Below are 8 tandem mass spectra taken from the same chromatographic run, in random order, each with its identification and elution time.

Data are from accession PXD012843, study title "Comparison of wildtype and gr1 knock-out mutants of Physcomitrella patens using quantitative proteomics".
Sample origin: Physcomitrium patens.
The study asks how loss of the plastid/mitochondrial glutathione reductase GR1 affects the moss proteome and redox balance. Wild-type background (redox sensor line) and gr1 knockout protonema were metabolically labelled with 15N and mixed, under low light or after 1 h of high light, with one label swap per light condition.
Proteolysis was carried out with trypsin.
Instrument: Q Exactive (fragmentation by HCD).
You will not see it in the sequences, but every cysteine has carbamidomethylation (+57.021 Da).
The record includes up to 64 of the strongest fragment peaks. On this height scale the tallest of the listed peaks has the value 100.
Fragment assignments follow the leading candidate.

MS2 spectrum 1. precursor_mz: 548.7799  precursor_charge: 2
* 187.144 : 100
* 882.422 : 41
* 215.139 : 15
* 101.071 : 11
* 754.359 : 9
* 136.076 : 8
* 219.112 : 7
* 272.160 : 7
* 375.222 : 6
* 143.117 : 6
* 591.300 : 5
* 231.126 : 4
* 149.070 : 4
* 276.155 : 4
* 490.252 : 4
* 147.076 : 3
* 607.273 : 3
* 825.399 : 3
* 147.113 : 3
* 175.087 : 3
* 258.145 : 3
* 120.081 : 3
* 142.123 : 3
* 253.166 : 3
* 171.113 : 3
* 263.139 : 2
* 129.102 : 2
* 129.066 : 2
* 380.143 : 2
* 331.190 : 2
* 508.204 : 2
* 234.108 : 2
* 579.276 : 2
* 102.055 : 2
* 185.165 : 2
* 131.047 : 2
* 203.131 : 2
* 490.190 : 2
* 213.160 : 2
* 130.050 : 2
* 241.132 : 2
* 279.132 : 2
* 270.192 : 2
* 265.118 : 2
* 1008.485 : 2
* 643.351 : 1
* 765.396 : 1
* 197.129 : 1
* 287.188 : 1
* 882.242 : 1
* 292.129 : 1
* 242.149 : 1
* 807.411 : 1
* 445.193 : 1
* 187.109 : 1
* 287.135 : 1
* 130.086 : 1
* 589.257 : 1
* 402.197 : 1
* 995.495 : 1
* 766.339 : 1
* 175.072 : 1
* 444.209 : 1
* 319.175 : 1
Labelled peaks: 187.14 = a2, 882.42 = y8, 215.14 = b2, 101.07 = GA-CO internal, 754.36 = y6, 136.08 = imm Y, 272.16 = b3, 375.22 = y3, 143.12 = LG-CO internal, 591.30 = y5, 276.16 = y2, 490.25 = y4, 825.40 = y7, 147.11 = y1, 258.15 = y2-H2O, 171.11 = LG internal, 129.10 = y1-H2O, 129.07 = GA internal, 380.14 = YTD internal, 102.06 = imm E, 265.12 = YT internal, 197.13 = b2-H2O, 292.13 = GAY internal, 242.15 = LGA internal, 445.19 = TDVE internal, 130.09 = y1-NH3, 995.50 = y9
Call: TLGAYTDVEK
Estimated probability: 0.99
RT: 77.5 min

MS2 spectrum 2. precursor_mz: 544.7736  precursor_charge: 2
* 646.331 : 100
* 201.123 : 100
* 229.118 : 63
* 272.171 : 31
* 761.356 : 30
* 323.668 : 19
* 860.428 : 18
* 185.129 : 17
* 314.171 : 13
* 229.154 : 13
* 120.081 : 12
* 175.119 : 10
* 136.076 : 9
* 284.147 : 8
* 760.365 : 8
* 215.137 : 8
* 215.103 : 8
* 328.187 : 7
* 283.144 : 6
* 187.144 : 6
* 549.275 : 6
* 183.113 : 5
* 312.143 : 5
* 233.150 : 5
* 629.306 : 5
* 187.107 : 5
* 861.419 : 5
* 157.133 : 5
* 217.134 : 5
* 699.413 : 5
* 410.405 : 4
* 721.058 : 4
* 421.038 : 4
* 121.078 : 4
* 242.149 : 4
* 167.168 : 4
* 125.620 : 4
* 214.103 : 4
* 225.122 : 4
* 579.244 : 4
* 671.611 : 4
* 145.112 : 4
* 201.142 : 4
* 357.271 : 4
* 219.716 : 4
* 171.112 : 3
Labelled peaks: 646.33 = y5, 201.12 = a2, 229.12 = b2, 761.36 = y6, 323.67 = y5²⁺, 860.43 = y7, 175.12 = y1, 215.10 = VD internal, 328.19 = b3, 549.28 = y4, 629.31 = y5-NH3, 187.11 = VD-CO internal
Call: DLVDPSWTR
Estimated probability: 0.99
RT: 127.9 min

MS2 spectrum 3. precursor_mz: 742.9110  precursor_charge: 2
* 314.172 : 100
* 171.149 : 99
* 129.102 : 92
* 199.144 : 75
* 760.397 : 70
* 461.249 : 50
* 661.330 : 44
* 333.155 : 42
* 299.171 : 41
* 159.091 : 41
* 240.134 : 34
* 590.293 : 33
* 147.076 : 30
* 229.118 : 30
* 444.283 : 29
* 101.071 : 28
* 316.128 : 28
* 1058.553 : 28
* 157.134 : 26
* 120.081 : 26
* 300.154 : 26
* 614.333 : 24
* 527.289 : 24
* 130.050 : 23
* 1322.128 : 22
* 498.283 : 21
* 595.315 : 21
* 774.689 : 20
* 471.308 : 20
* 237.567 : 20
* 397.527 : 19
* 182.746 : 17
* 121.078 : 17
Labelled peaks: 314.17 = b3, 171.15 = a2, 199.14 = b2, 760.40 = y6, 461.25 = y3, 661.33 = y5, 333.16 = y2, 299.17 = LAN internal, 159.09 = imm W, 590.29 = y4, 147.08 = y1, 229.12 = DL internal, 101.07 = imm Q, 316.13 = y2-NH3, 1058.55 = y9, 300.15 = DLA internal, 130.05 = y1-NH3
Call: VVDLANLVAEKWQ
Estimated probability: 0.99
RT: 165.1 min

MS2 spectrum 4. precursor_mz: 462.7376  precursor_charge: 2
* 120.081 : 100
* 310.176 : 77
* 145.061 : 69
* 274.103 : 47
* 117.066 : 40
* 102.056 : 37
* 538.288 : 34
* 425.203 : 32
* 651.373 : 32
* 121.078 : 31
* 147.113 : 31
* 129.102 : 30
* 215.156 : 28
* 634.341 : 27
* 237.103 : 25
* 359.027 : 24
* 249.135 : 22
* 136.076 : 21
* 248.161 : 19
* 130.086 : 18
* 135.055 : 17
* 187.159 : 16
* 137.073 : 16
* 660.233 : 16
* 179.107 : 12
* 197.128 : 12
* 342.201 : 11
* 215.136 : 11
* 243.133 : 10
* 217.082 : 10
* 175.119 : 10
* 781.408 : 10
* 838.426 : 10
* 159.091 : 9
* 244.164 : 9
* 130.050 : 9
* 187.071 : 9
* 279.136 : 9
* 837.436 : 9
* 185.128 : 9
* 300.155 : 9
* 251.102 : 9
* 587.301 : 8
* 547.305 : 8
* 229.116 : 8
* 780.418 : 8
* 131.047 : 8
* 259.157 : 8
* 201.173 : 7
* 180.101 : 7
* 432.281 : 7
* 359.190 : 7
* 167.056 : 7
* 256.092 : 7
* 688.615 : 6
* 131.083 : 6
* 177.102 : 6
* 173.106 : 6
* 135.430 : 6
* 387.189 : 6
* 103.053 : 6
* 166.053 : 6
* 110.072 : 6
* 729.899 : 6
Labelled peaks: 310.18 = y2, 145.06 = b2, 274.10 = b3, 117.07 = a2, 102.06 = imm E, 538.29 = y4, 425.20 = y3, 651.37 = y5, 147.11 = y1, 129.10 = y1-H2O, 634.34 = y5-NH3, 136.08 = imm Y, 130.09 = y1-NH3, 342.20 = IID internal, 243.13 = EI internal, 187.07 = GE internal, 837.44 = y7, 300.16 = GEI internal, 229.12 = ID internal, 780.42 = y6, 359.19 = a4, 256.09 = b3-H2O, 387.19 = b4
Call: SGEIIDYK
Estimated probability: 0.99
RT: 75.6 min

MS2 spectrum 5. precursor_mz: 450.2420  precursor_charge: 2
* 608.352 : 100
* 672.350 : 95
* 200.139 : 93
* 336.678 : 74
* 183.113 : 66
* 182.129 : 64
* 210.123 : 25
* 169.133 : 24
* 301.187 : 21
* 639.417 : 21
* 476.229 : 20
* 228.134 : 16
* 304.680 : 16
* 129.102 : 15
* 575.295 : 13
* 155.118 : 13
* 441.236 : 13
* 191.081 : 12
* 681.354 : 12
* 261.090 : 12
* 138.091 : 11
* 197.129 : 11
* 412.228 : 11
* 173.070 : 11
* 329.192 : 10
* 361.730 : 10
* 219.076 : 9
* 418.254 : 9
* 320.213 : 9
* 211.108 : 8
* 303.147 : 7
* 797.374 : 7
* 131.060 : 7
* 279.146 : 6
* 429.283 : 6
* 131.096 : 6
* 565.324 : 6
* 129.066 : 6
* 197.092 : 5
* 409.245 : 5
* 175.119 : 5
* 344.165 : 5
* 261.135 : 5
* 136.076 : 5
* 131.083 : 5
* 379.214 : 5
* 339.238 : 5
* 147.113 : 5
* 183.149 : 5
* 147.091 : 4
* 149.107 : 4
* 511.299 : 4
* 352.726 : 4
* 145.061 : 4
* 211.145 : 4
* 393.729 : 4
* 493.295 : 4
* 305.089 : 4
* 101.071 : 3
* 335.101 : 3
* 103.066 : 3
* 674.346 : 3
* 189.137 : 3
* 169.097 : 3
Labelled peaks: 608.35 = y6-CH4SO, 672.35 = y6, 200.14 = a2, 336.68 = y6²⁺, 210.12 = b2-H2O, 476.23 = y4, 228.13 = b2, 304.68 = y6-CH4SO²⁺, 575.30 = y5, 441.24 = parent-H2O²⁺, 412.23 = y4-CH4SO, 329.19 = y3, 211.11 = b2-NH3, 175.12 = y1, 344.17 = PVM(ox) internal, 511.30 = y5-CH4SO, 101.07 = a1
Call: QVPVM(ox)GPR
Estimated probability: 0.99
RT: 45.2 min

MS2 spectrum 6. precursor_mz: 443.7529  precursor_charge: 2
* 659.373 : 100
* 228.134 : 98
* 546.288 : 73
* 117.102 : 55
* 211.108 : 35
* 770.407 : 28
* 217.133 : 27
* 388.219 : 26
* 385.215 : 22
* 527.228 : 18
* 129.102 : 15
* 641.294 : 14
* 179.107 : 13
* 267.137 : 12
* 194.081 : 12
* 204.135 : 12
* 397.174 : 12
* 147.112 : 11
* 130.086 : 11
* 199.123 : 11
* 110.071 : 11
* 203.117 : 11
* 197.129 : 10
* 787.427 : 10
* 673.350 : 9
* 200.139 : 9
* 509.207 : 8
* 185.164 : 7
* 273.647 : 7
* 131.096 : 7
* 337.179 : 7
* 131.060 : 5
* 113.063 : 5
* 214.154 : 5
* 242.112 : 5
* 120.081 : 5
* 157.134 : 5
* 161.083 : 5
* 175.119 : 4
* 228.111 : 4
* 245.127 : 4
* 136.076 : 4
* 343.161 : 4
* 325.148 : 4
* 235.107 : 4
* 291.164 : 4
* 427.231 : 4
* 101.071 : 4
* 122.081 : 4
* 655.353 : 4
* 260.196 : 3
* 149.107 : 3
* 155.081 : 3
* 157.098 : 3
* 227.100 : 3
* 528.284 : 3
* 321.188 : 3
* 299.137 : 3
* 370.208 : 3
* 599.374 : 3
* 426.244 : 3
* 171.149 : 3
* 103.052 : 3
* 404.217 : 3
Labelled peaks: 659.37 = y7, 228.13 = b2, 546.29 = y6, 211.11 = b2-NH3, 770.41 = y8-NH3, 388.22 = y4, 385.22 = y8-H2O²⁺, 129.10 = y1-H2O, 204.14 = y2, 147.11 = y1, 130.09 = y1-NH3, 787.43 = y8, 200.14 = a2, 273.65 = y6²⁺, 242.11 = GPS internal, 343.16 = TGPS internal, 291.16 = y3, 427.23 = y5-H2O, 101.07 = imm Q, 155.08 = GP internal, 528.28 = y6-H2O, 321.19 = y7-H2O²⁺, 299.14 = GPSG internal, 370.21 = y4-H2O
Call: VQITGPSGK
Estimated probability: 0.99
RT: 47.2 min

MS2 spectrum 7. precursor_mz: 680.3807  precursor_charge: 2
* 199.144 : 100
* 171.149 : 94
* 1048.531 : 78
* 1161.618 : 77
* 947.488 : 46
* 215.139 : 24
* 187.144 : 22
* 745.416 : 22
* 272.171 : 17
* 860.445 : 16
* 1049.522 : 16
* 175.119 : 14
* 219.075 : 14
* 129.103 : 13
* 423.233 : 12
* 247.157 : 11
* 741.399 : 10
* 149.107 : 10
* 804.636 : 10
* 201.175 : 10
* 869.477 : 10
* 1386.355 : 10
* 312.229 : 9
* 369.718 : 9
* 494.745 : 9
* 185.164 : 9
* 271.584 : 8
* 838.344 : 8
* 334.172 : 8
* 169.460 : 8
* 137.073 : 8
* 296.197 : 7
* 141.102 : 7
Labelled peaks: 199.14 = b2, 171.15 = a2, 1048.53 = y9, 1161.62 = y10, 947.49 = y8, 215.14 = LT internal, 187.14 = LT-CO internal, 745.42 = y6, 860.45 = y7, 175.12 = y1, 312.23 = b3
Call: VVLTSDNTELLR
Estimated probability: 0.99
RT: 122.1 min

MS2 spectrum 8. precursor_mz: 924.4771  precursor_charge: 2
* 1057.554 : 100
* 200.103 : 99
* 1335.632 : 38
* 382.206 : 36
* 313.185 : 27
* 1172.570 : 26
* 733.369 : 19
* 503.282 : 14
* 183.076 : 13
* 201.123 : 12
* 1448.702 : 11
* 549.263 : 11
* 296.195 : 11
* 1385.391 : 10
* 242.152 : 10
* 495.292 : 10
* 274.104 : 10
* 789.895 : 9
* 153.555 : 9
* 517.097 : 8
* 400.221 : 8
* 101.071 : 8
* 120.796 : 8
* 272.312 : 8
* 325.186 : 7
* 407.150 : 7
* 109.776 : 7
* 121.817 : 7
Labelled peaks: 1057.55 = y9, 200.10 = b2, 1335.63 = y11, 382.21 = b4-H2O, 313.19 = b3, 1172.57 = y10, 733.37 = y6, 503.28 = y4, 183.08 = b2-NH3, 201.12 = LS internal, 1448.70 = y12, 495.29 = b5-H2O, 400.22 = b4, 101.07 = imm Q, 325.19 = PQV internal
Call: AQLSIYDPQVTEDQIK
Estimated probability: 0.99
RT: 137.3 min